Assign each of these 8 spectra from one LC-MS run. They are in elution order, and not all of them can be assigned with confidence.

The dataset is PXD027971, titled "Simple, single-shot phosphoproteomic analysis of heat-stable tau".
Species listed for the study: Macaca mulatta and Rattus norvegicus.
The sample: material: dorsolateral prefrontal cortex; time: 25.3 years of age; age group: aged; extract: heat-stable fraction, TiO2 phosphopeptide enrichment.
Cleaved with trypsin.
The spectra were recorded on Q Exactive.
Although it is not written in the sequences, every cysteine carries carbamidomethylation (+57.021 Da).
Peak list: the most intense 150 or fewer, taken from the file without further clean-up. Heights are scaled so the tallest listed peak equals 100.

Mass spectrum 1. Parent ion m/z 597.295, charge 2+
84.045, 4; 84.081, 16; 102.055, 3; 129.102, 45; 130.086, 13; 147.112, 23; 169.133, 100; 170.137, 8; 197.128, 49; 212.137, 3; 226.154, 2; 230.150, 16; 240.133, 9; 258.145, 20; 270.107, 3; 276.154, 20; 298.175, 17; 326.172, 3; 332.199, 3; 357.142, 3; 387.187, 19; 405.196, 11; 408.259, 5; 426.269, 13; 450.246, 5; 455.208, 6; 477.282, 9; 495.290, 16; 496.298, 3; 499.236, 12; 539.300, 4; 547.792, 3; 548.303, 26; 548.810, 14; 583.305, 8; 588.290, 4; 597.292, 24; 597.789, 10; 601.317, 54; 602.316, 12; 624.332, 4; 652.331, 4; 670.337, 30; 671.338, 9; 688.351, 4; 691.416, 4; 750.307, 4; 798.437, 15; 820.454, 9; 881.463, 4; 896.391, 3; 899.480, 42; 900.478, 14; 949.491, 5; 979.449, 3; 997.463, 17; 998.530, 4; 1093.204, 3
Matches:
#1 PVTKS[+79.9663]PVEEK: very high, 99%
Modifications: phosphorylation on S5
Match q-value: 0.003
Measured neutral mass: 1192.575 Da
Stretches of unproven order: P1-V2, P6-V7
Labelled peaks: 84.045 Imm-E-H2O; 84.081 Imm-K-NH3; 102.055 Imm-E; 129.102 y1-H2O+; 130.086 y1-NH3+; 147.112 y1+; 169.133 a2+; 170.137 a2+ isotope; 197.128 b2+; 212.137 int(TK-H2O); 230.150 int(TK); 258.145 y2-H2O+; 276.154 y2+; 298.175 b3+; 326.172 int(PVE); 387.187 y3-H2O+; 405.196 y3+; 408.259 b4-H2O+; 426.269 b4+; 450.246 y8-H3PO4++; 495.290 b5-H3PO4+; 496.298 b5-H3PO4+ isotope; 499.236 y8++; 548.303 precursor-H3PO4++; 583.305 y5-H2O+; 588.290 precursor-H2O++; 597.292 precursor++; 597.789 precursor++ isotope; 601.317 y5+; 602.316 y5+ isotope; 670.337 y6-H3PO4+; 671.338 y6-H3PO4+ isotope; 691.416 b7-H3PO4+; 750.307 y6-H2O+; 798.437 y7-H3PO4+; 820.454 b8-H3PO4+; 899.480 y8-H3PO4+; 900.478 y8-H3PO4+ isotope; 949.491 b9-H3PO4+; 979.449 y8-H2O+; 997.463 y8+

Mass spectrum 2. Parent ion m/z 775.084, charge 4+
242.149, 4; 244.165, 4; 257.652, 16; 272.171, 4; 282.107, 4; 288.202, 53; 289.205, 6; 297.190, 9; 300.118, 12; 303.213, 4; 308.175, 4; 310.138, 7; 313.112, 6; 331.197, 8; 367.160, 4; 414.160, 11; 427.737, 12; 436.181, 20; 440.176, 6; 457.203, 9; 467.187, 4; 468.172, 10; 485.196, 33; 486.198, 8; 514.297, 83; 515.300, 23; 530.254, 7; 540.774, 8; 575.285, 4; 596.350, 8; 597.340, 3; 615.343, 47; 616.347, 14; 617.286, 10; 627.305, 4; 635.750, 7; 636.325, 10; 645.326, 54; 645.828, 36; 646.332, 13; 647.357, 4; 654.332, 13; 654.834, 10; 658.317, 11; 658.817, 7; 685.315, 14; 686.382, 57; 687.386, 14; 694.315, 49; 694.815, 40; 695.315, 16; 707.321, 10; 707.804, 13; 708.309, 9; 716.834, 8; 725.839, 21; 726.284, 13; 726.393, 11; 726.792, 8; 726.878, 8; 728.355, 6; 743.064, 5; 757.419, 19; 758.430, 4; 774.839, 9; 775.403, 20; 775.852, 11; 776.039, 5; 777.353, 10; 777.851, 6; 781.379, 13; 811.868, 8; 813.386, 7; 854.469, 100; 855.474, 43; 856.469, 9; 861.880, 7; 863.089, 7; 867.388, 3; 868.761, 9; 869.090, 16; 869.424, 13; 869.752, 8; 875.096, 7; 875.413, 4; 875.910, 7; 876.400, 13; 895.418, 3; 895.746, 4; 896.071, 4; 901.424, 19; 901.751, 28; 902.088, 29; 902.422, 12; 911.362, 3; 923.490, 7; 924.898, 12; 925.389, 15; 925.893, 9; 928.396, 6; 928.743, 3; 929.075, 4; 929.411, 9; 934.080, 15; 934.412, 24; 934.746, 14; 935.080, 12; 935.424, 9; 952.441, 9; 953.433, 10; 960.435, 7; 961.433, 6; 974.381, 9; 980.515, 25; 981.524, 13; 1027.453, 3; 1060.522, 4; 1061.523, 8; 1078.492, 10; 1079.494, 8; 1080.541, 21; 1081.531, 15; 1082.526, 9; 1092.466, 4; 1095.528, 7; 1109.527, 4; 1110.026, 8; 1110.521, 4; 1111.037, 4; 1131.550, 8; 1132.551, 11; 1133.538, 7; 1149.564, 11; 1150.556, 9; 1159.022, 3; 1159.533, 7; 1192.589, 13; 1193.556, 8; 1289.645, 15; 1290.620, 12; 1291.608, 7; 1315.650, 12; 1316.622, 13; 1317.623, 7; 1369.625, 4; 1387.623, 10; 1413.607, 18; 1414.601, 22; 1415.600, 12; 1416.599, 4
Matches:
#1 AQPSDNAPAKGNKS[+79.9663]PS[+79.9663]PPDGS[+79.9663]PAATPEIR: moderate, 75%
#2 AQPS[+79.9663]DNAPAKGNKSPS[+79.9663]PPDGS[+79.9663]PAATPEIR: very low, 5%
#3 anything else: very low, 20%
Measured neutral mass: 3096.307 Da
Labelled peaks, assuming the first: 257.652 y4++; 282.107 int(PSD-H2O); 288.202 y2+; 289.205 y2+ isotope; 297.190 int(PAK); 300.118 int(PSD); 308.175 y5++; 310.138 int(PPD); 367.160 b4-NH3+; 414.160 int(PSDN); 427.737 y8++; 485.196 int(PSDNA); 486.198 int(PSDNA) isotope; 514.297 y4+; 515.300 y4+ isotope; 596.350 int(PAKGNK); 597.340 y5-H2O+; 615.343 y5+; 616.347 y5+ isotope; 645.326 y13-H3PO4++; 645.828 y13-H3PO4++ isotope; 646.332 y13-H3PO4++ 2nd isotope; 685.315 y13-H2O++; 686.382 y6+; 687.386 y6+ isotope; 694.315 y13++; 694.815 y13++ isotope; 695.315 y13++ 2nd isotope; 757.419 y7+; 777.353 y15-H3PO4++; 777.851 y15-H3PO4++ isotope; 854.469 y8+; 855.474 y8+ isotope; 856.469 y8+ 2nd isotope; 923.490 y9-H3PO4+; 924.898 y17-H3PO4++; 980.515 y10-H3PO4+; 981.524 y10-H3PO4+ isotope; 1078.492 y10+; 1079.494 y10+ isotope; 1133.538 b12-H2O+; 1192.589 y12-H3PO4+; 1289.645 y13-H3PO4+; 1369.625 y13-H2O+; 1387.623 y13+

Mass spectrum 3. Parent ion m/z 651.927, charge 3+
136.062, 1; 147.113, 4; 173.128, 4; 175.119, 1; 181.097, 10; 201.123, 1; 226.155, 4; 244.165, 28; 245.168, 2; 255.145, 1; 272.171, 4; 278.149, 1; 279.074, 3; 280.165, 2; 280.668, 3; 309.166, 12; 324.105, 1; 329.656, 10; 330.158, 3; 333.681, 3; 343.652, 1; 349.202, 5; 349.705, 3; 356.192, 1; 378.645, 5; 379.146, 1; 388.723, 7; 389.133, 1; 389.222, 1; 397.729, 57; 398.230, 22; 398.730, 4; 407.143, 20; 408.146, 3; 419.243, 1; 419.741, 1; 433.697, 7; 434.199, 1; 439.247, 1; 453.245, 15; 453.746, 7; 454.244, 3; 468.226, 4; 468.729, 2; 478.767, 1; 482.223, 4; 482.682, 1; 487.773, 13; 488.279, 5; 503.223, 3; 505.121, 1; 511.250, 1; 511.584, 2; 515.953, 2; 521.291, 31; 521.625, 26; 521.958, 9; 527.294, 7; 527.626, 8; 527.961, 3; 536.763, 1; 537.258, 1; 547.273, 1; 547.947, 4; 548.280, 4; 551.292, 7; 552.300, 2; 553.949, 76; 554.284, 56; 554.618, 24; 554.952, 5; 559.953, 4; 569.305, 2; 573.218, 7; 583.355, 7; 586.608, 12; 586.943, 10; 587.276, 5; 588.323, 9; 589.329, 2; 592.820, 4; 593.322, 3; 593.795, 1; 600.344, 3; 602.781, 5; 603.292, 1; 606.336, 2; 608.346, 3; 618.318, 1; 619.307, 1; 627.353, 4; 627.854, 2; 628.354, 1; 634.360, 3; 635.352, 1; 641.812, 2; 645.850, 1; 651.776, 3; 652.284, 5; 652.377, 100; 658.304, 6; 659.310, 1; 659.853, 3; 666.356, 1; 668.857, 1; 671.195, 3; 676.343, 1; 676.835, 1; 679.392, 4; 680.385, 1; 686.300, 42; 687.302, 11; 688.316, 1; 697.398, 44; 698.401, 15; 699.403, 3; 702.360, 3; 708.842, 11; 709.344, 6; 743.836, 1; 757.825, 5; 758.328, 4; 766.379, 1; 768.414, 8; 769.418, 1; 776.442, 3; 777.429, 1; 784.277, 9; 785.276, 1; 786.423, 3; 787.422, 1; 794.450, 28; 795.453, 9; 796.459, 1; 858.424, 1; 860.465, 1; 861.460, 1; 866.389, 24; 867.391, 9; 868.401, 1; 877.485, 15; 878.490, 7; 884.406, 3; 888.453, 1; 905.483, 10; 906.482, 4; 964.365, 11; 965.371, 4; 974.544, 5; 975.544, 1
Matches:
#1 S[+79.9663]RT[+79.9663]PS[+79.9663]LPT[+79.9663]PPAREPK: high, 95%
Modifications: phosphorylation on S1, phosphorylation on T3, phosphorylation on S5 and phosphorylation on T8
Source protein: Microtubule-associated protein tau (MAPT, P57786)
Measured neutral mass: 1952.759 Da
Stretches of unproven order: S1-R2, P4-L6, P7-T8, A11-E13
Labelled peaks: 147.113 y1+; 226.155 y2-H2O+; 244.165 y2+; 245.168 y2+ isotope; 324.105 b2+; 349.202 y6++; 349.705 y6++ isotope; 388.723 y7-H2O++; 389.222 y7-H2O++ isotope; 397.729 y7++; 398.230 y7++ isotope; 398.730 y7++ 2nd isotope; 407.143 b3-H3PO4+; 408.146 b3-H3PO4+ isotope; 439.247 y8-H3PO4++; 487.773 y9-H3PO4++; 488.279 y9-H3PO4++ isotope; 505.121 b3+; 536.763 y9++; 551.292 int(PPARE); 552.300 int(PPARE) isotope; 600.344 y5+; 671.195 b5-H3PO4+; 676.343 y12-H3PO4++; 679.392 y6-H2O+; 697.398 y6+; 698.401 y6+ isotope; 699.403 y6+ 2nd isotope; 776.442 y7-H2O+; 777.429 y7-NH3+; 784.277 b6-H3PO4+; 785.276 b6-H3PO4+ isotope; 794.450 y7+; 795.453 y7+ isotope; 796.459 y7+ 2nd isotope; 877.485 y8-H3PO4+; 878.490 y8-H3PO4+ isotope; 974.544 y9-H3PO4+; 975.544 y9-H3PO4+ isotope

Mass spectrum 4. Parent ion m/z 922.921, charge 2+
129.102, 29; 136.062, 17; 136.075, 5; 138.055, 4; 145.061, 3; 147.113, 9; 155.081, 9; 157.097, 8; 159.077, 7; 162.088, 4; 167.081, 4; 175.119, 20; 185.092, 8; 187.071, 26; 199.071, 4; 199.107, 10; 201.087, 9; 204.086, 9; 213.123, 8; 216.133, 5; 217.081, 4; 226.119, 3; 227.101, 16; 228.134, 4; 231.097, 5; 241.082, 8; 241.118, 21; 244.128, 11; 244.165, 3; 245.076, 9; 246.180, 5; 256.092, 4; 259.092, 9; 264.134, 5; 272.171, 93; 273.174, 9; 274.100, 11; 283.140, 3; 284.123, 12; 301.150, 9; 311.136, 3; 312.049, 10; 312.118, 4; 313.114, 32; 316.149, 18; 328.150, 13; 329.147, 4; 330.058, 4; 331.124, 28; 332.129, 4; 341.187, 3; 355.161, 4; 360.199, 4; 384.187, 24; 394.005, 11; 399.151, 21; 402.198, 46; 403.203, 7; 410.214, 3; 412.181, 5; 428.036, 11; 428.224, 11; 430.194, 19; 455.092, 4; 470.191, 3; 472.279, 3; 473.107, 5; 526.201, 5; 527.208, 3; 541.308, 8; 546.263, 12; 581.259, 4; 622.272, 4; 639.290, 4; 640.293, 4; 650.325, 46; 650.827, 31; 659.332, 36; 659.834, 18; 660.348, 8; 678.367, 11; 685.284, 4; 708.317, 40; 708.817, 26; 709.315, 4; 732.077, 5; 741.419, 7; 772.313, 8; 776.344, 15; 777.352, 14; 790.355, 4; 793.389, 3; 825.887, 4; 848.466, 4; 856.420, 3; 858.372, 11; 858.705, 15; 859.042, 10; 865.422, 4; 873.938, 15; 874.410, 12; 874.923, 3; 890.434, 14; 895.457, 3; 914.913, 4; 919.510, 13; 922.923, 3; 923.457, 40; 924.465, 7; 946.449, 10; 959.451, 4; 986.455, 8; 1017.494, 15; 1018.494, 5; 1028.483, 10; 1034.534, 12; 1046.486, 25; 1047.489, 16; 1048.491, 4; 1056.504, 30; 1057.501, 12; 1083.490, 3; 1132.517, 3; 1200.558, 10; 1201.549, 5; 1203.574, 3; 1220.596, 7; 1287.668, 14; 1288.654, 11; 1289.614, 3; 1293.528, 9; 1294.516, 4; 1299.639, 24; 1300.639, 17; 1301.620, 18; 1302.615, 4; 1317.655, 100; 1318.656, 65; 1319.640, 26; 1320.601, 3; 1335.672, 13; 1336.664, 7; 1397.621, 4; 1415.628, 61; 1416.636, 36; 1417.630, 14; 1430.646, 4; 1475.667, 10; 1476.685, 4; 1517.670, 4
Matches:
#1 GESGVPGEDAGLHLSS[+79.9663]PR: high, 95%
Modifications: phosphorylation on S16
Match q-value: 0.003
Measured neutral mass: 1843.827 Da
Stretches of unproven order: G1-E2, P6-E8, G11-L12, S15-S16
Labelled peaks: 129.102 int(GV-CO); 145.061 int(SG); 155.081 int(PG); 157.097 int(GV); 159.077 a2+; 175.119 y1+; 187.071 b2+; 199.071 int(ES-H2O); 217.081 int(ES); 226.119 int(SGV-H2O); 244.128 int(SGV); 245.076 int(ED); 256.092 b3-H2O+; 272.171 y2+; 273.174 y2+ isotope; 274.100 b3+; 284.123 int(PGE); 313.114 b4-H2O+; 331.124 b4+; 332.129 b4+ isotope; 399.151 int(PGED); 402.198 a5+; 403.203 a5+ isotope; 412.181 b5-H2O+; 428.224 y4-H3PO4+; 430.194 b5+; 526.201 y4+; 527.208 int(PGEDAG); 541.308 y5-H3PO4+; 622.272 y11-H2O++; 639.290 y5+; 659.332 y13-H3PO4++; 659.834 y13-H3PO4++ isotope; 678.367 y6-H3PO4+; 708.317 y13++; 708.817 y13++ isotope; 709.315 y13++ 2nd isotope; 776.344 y6+; 777.352 y6+ isotope; 848.466 y8-H3PO4+; 919.510 y9-H3PO4+; 946.449 y8+; 1017.494 y9+; 1018.494 y9+ isotope; 1034.534 y10-H3PO4+; 1132.517 y10+; 1220.596 y12-H3PO4+; 1301.620 b14-H2O+; 1302.615 b14-H2O+ isotope; 1317.655 y13-H3PO4+; 1318.656 y13-H3PO4+ isotope; 1397.621 y13-H2O+; 1415.628 y13+; 1416.636 y13+ isotope; 1417.630 y13+ 2nd isotope; 1475.667 b16-H3PO4+

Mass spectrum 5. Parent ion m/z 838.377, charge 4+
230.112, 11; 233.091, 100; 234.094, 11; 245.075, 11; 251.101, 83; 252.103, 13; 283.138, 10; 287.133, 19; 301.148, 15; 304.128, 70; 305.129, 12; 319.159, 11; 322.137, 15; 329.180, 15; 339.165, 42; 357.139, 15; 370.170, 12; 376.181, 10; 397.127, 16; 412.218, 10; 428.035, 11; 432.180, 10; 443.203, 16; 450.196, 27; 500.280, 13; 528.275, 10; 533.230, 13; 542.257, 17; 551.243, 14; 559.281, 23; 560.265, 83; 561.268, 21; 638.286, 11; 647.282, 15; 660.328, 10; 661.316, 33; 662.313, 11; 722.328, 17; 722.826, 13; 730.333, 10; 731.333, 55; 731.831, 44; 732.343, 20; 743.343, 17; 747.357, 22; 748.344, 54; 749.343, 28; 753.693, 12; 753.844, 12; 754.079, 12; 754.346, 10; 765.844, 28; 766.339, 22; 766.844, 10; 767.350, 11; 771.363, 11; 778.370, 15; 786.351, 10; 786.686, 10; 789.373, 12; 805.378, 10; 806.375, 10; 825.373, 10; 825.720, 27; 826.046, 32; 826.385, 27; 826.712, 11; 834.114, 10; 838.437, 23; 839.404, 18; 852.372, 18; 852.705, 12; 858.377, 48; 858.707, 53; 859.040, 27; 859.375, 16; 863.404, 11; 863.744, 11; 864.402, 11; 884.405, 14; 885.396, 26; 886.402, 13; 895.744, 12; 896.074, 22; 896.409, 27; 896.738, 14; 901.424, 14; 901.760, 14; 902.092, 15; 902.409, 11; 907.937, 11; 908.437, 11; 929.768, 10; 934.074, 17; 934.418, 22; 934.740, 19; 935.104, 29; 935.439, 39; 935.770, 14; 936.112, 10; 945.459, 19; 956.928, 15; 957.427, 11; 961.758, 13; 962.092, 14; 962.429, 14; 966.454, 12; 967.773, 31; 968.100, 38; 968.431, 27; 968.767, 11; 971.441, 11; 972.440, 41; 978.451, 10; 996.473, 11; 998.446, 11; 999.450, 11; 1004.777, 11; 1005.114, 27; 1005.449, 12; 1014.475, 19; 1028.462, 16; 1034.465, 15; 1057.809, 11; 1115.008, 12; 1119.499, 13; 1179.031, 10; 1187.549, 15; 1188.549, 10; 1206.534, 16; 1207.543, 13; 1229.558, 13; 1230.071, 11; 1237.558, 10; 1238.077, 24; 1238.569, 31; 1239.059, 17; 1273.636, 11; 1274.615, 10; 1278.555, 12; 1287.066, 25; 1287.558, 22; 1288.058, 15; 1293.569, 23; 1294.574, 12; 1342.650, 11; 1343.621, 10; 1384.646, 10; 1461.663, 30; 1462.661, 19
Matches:
#1 YSAQTNITDESLDRKS[+79.9663]PASSFSHSTPSGN[+0.9840]GK: high, 90%
Modifications: phosphorylation on S16 and deamidation on N29
Measured neutral mass: 3349.479 Da
Stretches of unproven order: Y1-S2, T8-D9, S11-D13, R14-S16, P17-A18, P26-S27, N29-K31
Labelled peaks: 230.112 int(QT); 233.091 b2-H2O+; 234.094 b2-H2O+ isotope; 245.075 int(DE); 251.101 b2+; 252.103 b2+ isotope; 287.133 int(SAQ); 301.148 y3-H2O+; 304.128 b3-H2O+; 305.129 b3-H2O+ isotope; 319.159 y3+; 322.137 b3+; 329.180 int(TNI); 357.139 int(PSGN[+0.9840]); 376.181 y4+; 432.180 b4-H2O+; 443.203 y9++; 450.196 b4+; 533.230 b5-H2O+; 542.257 y6-H2O+; 551.243 b5+; 560.265 y6+; 561.268 y6+ isotope; 638.286 y18+++; 647.282 y13++; 661.316 y7+; 722.328 y15-H2O++; 722.826 y15-H2O++ isotope; 730.333 y8-H2O+; 731.333 y15++; 731.831 y15++ isotope; 743.343 y21+++; 748.344 y8+; 749.343 y8+ isotope; 765.844 y16-H3PO4++; 766.339 y16-H3PO4++ isotope; 766.844 y16-H3PO4++ 2nd isotope; 767.350 y16-H3PO4++ 3rd isotope; 778.370 b7+; 786.351 y22+++; 786.686 y22+++ isotope; 789.373 b14-NH3++; 834.114 precursor-NH3++++; 858.377 y24+++; 858.707 y24+++ isotope; 859.040 y24+++ 2nd isotope; 859.375 y24+++ 3rd isotope; 885.396 y9+; 886.402 y9+ isotope; 896.074 y25+++; 896.409 y25+++ isotope; 896.738 y25+++ 2nd isotope; 907.937 y18-H3PO4++; 908.437 y18-H3PO4++ isotope; 934.074 y26+++; 956.928 y18++; 957.427 y18++ isotope; 967.773 y27+++; 968.100 y27+++ isotope; 968.431 y27+++ 2nd isotope; 968.767 y27+++ 3rd isotope; 972.440 y10+; 1119.499 y11+; 1179.031 y22++; 1187.549 y23-H3PO4++; 1206.534 y12+; 1207.543 y12+ isotope; 1238.077 y24-H3PO4++; 1238.569 y24-H3PO4++ isotope; 1278.555 y24-NH3++; 1287.066 y24++; 1287.558 y24++ isotope; 1288.058 y24++ 2nd isotope; 1293.569 y13+; 1294.574 y13+ isotope; 1343.621 y25++; 1461.663 y15+; 1462.661 y15+ isotope

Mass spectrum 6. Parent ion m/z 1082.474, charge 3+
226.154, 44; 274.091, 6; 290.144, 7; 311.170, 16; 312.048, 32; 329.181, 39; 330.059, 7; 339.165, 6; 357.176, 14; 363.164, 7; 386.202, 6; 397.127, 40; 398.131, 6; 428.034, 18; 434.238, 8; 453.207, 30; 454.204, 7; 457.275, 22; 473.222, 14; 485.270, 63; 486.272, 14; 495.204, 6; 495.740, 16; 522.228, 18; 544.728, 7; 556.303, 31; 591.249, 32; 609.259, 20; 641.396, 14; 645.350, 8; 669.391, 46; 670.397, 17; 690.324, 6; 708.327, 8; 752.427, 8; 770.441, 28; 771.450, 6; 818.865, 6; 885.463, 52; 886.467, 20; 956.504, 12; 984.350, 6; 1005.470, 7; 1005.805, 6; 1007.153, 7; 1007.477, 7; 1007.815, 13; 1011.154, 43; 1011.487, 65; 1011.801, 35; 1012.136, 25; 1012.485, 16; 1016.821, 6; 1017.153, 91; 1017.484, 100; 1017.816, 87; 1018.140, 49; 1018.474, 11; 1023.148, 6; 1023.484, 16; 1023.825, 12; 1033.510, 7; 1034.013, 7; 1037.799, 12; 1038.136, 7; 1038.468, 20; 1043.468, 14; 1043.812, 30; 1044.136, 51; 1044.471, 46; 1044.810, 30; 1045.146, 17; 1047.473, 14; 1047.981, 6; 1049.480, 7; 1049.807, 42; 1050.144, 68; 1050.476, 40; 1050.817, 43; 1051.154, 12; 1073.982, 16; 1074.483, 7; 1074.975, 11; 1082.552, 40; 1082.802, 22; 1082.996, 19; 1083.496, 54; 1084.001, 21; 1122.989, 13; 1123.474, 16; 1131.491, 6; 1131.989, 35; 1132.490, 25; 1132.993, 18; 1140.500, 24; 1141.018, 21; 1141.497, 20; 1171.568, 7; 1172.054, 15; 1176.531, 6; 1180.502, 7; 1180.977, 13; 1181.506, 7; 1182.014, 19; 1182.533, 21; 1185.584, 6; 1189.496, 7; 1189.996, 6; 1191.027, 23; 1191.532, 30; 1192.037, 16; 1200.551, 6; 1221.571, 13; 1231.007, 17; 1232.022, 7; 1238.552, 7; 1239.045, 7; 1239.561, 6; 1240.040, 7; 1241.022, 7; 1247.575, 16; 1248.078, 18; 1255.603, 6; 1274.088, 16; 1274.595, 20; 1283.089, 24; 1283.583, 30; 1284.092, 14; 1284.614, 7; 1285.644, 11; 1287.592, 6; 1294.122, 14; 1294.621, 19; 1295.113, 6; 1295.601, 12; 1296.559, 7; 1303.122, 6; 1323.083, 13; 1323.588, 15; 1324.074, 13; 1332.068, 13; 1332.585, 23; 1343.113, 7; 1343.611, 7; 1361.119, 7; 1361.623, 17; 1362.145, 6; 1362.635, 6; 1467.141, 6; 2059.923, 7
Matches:
#1 KAEGVALTN[+0.9840]AT[+79.9663]GAVESTSQAGDRGSVSS[+79.9663]YDR: high, 90%
Modifications: deamidation on N9, phosphorylation on T11 and phosphorylation on S28
Source protein: Protein kinase C and casein kinase substrate in neurons protein 1 (PACSIN1, G7MRS0)
Measured neutral mass: 3244.400 Da
Stretches of unproven order: K1-E3, T11-S28, D30-R31
Labelled peaks: 290.144 y2+; 311.170 b3-H2O+; 329.181 b3+; 357.176 int(AEGV); 386.202 b4+; 453.207 y3+; 457.275 a5+; 485.270 b5+; 486.272 b5+ isotope; 522.228 y4-H3PO4+; 544.728 y9-H2O++; 556.303 b6+; 609.259 y5-H3PO4+; 641.396 a7+; 669.391 b7+; 670.397 b7+ isotope; 708.327 y6-H3PO4+; 752.427 b8-H2O+; 770.441 b8+; 771.450 b8+ isotope; 885.463 b9+; 886.467 b9+ isotope; 956.504 b10+; 1049.807 precursor-H3PO4+++; 1050.144 precursor-H3PO4+++ isotope; 1050.476 precursor-H3PO4+++ 2nd isotope; 1050.817 precursor-H3PO4+++ 3rd isotope; 1131.989 y22-H3PO4++; 1132.490 y22-H3PO4++ isotope; 1132.993 y22-H3PO4++ 2nd isotope; 1171.568 b25-H3PO4++; 1176.531 b12-H2O+; 1180.977 y22++; 1189.496 y23-H3PO4++; 1189.996 y23-H3PO4++ isotope; 1296.559 y25-H3PO4++; 1332.068 y26-H3PO4++

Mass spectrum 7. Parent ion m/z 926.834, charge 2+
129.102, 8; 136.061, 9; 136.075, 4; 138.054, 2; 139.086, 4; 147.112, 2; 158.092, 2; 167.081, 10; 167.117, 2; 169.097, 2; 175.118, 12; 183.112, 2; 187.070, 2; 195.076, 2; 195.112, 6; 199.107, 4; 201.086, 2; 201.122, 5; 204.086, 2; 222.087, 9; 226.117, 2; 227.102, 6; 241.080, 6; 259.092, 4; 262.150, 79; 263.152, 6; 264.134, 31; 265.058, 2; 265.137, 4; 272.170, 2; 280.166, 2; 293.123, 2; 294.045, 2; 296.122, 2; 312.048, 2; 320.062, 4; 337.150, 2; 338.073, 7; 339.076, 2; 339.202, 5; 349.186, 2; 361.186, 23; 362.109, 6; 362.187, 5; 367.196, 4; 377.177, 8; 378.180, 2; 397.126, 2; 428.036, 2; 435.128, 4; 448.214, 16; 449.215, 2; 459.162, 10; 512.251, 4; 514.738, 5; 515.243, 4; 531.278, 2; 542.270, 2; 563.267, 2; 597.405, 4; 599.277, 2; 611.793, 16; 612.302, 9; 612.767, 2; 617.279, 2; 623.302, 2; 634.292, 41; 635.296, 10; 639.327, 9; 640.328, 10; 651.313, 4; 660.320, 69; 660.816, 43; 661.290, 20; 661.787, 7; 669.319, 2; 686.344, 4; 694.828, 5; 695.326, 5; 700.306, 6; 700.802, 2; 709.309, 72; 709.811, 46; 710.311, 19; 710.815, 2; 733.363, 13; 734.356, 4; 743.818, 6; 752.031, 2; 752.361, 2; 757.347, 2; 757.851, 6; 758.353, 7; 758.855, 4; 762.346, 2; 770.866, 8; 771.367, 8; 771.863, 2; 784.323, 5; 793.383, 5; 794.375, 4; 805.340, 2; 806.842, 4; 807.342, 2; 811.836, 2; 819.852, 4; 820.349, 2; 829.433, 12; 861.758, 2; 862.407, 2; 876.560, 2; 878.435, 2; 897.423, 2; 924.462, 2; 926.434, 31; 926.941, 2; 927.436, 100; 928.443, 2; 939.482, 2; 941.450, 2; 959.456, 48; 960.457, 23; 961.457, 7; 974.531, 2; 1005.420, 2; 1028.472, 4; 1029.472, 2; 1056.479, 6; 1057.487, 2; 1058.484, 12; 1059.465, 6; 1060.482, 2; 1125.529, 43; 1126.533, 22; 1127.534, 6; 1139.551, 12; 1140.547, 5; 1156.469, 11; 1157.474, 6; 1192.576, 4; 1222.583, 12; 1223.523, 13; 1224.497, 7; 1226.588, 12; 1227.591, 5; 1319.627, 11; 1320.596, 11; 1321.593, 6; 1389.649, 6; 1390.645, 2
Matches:
#1 S[+79.9663]TS[+79.9663]PPPS[+79.9663]PEVWADSR: moderate, 70%
#2 ST[+79.9663]S[+79.9663]PPPS[+79.9663]PEVWADSR: very low, 30%
Measured neutral mass: 1851.653 Da
Labelled peaks, assuming the first: 158.092 y1-NH3+; 167.117 int(PP-CO); 175.118 y1+; 187.070 int(AD); 195.112 int(PP); 199.107 int(PE-CO); 227.102 int(PE); 262.150 y2+; 263.152 y2+ isotope; 265.058 int(S[+79.9663]P); 338.073 b3-H3PO4+; 339.076 b3-H3PO4+ isotope; 362.109 int(S[+79.9663]PP); 377.177 y3+; 378.180 y3+ isotope; 435.128 b4-H3PO4+; 448.214 y4+; 449.215 y4+ isotope; 459.162 int(S[+79.9663]PPP); 512.251 int(PEVW); 514.738 y9-H3PO4++; 515.243 y9-H3PO4++ isotope; 563.267 y10-H3PO4++; 611.793 y11-H3PO4++; 634.292 y5+; 635.296 y5+ isotope; 660.320 y12-H3PO4++; 660.816 y12-H3PO4++ isotope; 700.306 y12-H2O++; 700.802 y12-H2O++ isotope; 709.309 y12++; 709.811 y12++ isotope; 710.311 y12++ 2nd isotope; 710.815 y12++ 3rd isotope; 733.363 y6+; 743.818 y13-H3PO4++; 862.407 y7+; 941.450 y8-H2O+; 959.456 y8+; 960.457 y8+ isotope; 961.457 y8+ 2nd isotope; 1028.472 y9-H3PO4+; 1029.472 y9-H3PO4+ isotope; 1125.529 y10-H3PO4+; 1126.533 y10-H3PO4+ isotope; 1127.534 y10-H3PO4+ 2nd isotope; 1222.583 y11-H3PO4+; 1319.627 y12-H3PO4+

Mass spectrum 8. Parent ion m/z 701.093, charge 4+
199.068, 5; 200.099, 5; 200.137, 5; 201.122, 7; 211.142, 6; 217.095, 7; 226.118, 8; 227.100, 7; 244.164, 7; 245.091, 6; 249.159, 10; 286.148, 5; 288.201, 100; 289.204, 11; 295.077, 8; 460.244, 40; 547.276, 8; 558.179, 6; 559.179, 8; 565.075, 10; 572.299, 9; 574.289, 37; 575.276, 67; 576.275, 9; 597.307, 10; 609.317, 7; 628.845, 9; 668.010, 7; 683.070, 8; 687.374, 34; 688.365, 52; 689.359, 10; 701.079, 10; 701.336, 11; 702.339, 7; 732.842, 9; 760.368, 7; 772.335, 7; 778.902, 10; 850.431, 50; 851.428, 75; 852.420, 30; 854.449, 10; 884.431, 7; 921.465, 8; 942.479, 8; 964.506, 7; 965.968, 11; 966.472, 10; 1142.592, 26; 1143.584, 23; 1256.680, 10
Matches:
#1 ERPGRYPS[+79.9663]EDKGLANSLYLNGDLR picked at isotope +1: very low, 35%
#2 ERPGRYPSEDKGLANS[+79.9663]LYLNGDLR picked at isotope +1: very low, 25%
#3 ERPGRY[+79.9663]PSEDKGLANSLYLNGDLR picked at isotope +1: very low, 15%
#4 ERPGRYPSEDKGLANS[+79.9663]LYLN[+0.9840]GDLR: very low, 10%
Measured neutral mass: 2800.343 Da (M+1 peak)
Labelled peaks, assuming the first: 286.148 b2+; 288.201 y2+; 289.204 y2+ isotope; 460.244 y4+; 574.289 y5+; 609.317 y11-H2O++; 687.374 y6+; 850.431 y7+; 851.428 y7+ isotope